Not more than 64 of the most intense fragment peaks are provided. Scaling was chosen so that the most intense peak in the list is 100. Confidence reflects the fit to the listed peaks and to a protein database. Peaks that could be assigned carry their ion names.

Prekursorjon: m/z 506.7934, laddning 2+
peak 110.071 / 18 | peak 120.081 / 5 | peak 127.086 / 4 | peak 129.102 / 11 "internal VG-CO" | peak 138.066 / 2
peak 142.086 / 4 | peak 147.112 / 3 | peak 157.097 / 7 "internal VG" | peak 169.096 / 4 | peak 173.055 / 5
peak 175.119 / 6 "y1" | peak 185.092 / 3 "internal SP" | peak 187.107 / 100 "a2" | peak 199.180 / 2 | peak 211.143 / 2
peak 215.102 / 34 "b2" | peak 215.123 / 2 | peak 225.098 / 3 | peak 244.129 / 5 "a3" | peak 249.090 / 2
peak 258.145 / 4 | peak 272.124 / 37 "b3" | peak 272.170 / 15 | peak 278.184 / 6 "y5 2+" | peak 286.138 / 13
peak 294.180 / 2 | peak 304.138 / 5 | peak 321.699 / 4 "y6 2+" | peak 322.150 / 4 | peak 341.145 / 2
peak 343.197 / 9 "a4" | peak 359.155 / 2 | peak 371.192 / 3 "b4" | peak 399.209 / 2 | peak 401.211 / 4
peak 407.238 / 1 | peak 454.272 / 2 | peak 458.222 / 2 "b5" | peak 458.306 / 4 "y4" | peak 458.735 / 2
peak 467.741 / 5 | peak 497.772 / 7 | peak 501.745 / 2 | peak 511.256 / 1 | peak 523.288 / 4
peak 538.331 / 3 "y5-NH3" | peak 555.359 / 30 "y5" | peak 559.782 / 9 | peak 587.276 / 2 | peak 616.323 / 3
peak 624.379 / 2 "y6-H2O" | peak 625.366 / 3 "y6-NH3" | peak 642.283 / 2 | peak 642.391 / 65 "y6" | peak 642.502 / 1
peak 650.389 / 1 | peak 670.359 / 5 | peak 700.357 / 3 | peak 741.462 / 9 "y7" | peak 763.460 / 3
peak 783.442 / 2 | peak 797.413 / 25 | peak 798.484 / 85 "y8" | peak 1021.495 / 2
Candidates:
- DVGVSPGLLR - 99%
Modified residues: none | Chemical formula: C44H77N13O14 | Calculated monoisotopic mass: 1011.5713 Da | Error: +0.9 ppm | Bond coverage: 6 of 9 | Protein match: peroxidase (AXG93_1847s1510, A0A176VIS0) | Residues: 167-176 | Species: Marchantia polymorpha | Precursor neutral mass: 1011.572 Da
Apparently also in the isolation window: DGLLPSHPLADEPR (3+, m/z 506.26): b2 173.055, y2 272.170, b3 286.138, y3 401.211, y5 587.276, y6 700.357, y7 797.413

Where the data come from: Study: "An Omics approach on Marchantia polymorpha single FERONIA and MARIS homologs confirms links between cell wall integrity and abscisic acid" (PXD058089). Source organism: Marchantia polymorpha. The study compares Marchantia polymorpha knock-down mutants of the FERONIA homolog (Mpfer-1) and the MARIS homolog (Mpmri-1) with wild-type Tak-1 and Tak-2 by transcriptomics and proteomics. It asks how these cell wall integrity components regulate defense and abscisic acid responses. Recorded for this sample: run type: fraction series; material: thallus with rhizoids; pooled conditions: Tak-1, Tak-2, Mpfer-1, Mpmri-1; extract: strong cation exchange fractionation; fraction: SCX fraction 7. Digestion protease: trypsin. The spectra come from Q Exactive Plus, and fragmentation was by HCD.